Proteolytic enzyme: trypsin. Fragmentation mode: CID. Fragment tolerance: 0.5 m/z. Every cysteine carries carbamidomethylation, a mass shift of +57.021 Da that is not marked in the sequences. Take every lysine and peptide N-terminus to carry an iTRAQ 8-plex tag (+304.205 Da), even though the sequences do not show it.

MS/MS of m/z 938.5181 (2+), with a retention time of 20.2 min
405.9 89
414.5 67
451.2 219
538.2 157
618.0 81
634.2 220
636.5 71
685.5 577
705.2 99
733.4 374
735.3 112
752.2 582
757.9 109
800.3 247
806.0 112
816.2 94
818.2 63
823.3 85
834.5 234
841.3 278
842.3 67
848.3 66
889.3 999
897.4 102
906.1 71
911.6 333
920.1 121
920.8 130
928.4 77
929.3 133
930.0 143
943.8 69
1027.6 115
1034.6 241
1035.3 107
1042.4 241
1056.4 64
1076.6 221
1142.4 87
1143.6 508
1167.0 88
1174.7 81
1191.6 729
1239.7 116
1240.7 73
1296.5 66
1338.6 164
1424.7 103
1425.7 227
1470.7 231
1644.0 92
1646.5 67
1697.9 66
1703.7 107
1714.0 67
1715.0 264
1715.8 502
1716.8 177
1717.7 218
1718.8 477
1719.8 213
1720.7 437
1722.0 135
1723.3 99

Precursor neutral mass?
Multiplying (m/z − 1.00728) by 2 gives a neutral mass of 1875.022 Da.

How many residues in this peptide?
It contains 11 residues.

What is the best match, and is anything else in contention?
TNNVTLEDFSK
Confidence: secure

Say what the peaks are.
| m/z | ion |
|---|---|
| 451.2 | y1 |
| 538.2 | y2 |
| 685.5 | y3 |
| 800.3 | y4 |
| 1042.4 | y6 |
| 1143.6 | y7 |
| 1470.7 | y10 |
| 634.2 | b3 |
| 733.4 | b4 |
| 834.5 | b5 |
| 1076.6 | b7 |
| 1191.6 | b8 |
| 1338.6 | b9 |
| 1425.7 | b10 |
| 1174.7 | b8-NH3 |

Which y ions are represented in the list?
y1, y2, y3, y4, y6, y7 and y10.